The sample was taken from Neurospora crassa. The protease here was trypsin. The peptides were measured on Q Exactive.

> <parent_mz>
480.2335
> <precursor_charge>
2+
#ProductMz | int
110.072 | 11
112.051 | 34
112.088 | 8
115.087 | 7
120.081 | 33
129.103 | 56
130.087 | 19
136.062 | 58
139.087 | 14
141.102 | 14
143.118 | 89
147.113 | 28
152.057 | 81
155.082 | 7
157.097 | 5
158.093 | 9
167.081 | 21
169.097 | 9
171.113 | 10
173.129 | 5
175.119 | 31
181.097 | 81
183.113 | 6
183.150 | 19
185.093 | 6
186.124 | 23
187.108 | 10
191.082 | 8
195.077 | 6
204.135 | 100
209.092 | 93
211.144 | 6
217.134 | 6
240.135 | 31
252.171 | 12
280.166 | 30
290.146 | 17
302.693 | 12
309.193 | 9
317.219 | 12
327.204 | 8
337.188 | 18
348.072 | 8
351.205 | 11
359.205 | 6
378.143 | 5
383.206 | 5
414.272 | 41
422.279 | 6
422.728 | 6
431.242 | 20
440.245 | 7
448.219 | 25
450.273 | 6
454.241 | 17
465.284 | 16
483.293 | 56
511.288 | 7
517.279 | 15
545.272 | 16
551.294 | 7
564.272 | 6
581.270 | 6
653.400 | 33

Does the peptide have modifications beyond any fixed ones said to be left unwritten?
Yes, the following: cyclisation to pyroglutamate on the N-terminus and phosphorylation on S5.

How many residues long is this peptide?
Length: 9 residues.

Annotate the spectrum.
129.10 is y1-H2O; 130.09 is y1-NH3; 147.11 is y1; 181.10 is a2; 186.12 is y2-H2O; 187.11 is y2-NH3; 191.08 is b2-H2O; 204.14 is y2; 209.09 is b2; 317.22 is y3; 327.20 is y7-H3PO4(2+); 378.14 is int(IS(+79.97)P); 414.27 is y4; 431.24 is parent-H3PO4(2+); 448.22 is b5-H3PO4; 483.29 is y5-H3PO4; 545.27 is b6-H3PO4; 581.27 is y5; 653.40 is y7-H3PO4

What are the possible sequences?
(-17.03)-QPGIS(+79.97)PIGK
Probability: 99%

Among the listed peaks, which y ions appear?
y1, y2, y3, y4 and y5.

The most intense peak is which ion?
Ion: y2. m/z: 204.135. Corresponds to the last 2 residues (GK), charge 1+.